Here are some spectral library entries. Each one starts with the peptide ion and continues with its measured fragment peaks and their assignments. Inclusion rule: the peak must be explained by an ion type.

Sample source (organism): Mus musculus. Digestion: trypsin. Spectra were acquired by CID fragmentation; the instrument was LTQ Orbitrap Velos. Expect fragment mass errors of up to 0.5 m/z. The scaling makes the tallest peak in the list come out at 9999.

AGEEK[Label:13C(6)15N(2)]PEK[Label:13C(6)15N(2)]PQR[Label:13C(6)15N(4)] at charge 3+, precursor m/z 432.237
- 129.2; 325 = b2
- 185.1; 713 = y1
- 258.2; 451 = b3
- 313.3; 408 = y2
- 383.8; 2570 = y9-H2O^3+
- 386.7; 2236 = y6^2+
- 454.8; 2015 = y7^2+
- 510.2; 1658 = y8-H2O^2+
- 519.2; 4203 = y8^2+
- 546.4; 509 = y4
- 574.7; 2711 = y9-H2O^2+
- 583.8; 3800 = y9^2+
- 612.5; 9999 = y10^2+
- 749.5; 411 = b7
- 772.6; 1230 = y6
Reliability: 99%

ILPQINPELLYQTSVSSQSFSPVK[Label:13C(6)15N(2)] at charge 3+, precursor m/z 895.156
- 351.3; 1698 = y3
- 438.4; 4938 = y4
- 565.4; 1211 = b5
- 585.4; 1085 = y5
- 672.5; 1783 = y6
- 679.5; 2259 = b6
- 762.7; 1161 = b13^2+
- 800.7; 1204 = y7
- 846.7; 1005 = b15-H2O^2+
- 905.7; 2224 = b8
- 906.7; 827 = b8 M+1
- 974.7; 9999 = y9
- 975.7; 3925 = y9 M+1
- 1001.8; 721 = b9-NH3
- 1018.7; 2036 = b9
- 1019.8; 858 = b9 M+1
- 1051.3; 807 = y19-H2O^2+
- 1060.3; 886 = y19^2+
- 1073.7; 1687 = y10
- 1074.7; 1231 = y10 M+1
- 1123.8; 1460 = b20^2+
- 1131.8; 3191 = b10
- 1132.8; 1814 = b10 M+1
- 1158.3; 1002 = b21-H2O^2+
- 1160.7; 1082 = y11
- 1161.7; 748 = y11 M+1
- 1167.3; 2749 = b21^2+
- 1220.5; 904 = y22-H2O^2+
- 1229.4; 3357 = y22^2+
- 1261.7; 1466 = y12
- 1265.4; 2099 = b23^2+
- 1294.8; 1394 = b11
- 1295.8; 723 = b11 M+1
- 1423.0; 678 = b12
Reliability: 99%